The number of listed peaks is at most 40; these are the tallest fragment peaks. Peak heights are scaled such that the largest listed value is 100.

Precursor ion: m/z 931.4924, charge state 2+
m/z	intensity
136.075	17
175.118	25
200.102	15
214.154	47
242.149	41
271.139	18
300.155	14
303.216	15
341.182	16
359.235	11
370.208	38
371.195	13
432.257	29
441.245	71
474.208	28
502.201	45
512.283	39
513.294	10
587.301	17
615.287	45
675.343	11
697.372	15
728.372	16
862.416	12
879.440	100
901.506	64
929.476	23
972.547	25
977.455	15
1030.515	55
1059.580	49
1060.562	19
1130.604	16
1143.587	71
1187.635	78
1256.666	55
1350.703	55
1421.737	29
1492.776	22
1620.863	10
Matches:
  (cam)-ALQAAYGASAPSVTSAALR (medium, 75%)
  something unlisted (very low, 25%)
Explained peaks: 136.075: Y immonium, 175.118: y1, 200.102: internal QA, 214.154: a2, 242.149: b2, 271.139: internal QAA, 359.235: y3, 370.208: b3, 441.245: b4, 512.283: b5, 675.343: b6, 901.506: y9, 972.547: y10, 1059.580: y11, 1130.604: y12, 1187.635: y13, 1350.703: y14, 1421.737: y15, 1492.776: y16

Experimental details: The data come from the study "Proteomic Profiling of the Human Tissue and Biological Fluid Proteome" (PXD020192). The biological material was derived from Homo sapiens. Conditions of this sample: material: medulla oblongata; clinical group: normal. Protein digestion was performed with trypsin. Fragment spectra were generated by HCD and measured on Q Exactive HF.